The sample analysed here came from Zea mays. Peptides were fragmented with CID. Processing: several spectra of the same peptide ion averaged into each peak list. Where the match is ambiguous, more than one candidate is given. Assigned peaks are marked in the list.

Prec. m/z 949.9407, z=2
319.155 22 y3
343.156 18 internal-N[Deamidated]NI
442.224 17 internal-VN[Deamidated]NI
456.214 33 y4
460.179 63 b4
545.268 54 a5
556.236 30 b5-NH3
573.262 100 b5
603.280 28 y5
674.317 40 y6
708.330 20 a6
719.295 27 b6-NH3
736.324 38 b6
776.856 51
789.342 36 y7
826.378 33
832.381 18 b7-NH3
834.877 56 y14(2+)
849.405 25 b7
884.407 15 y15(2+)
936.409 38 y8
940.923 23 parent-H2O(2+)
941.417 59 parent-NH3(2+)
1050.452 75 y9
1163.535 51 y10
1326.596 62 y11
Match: MVN[Deamidated]NIYLNFDAFHGDK
Certainty: 0.60
Lower-ranked matches: MVNN[Deamidated]IYLNFDAFHGDK (0.35)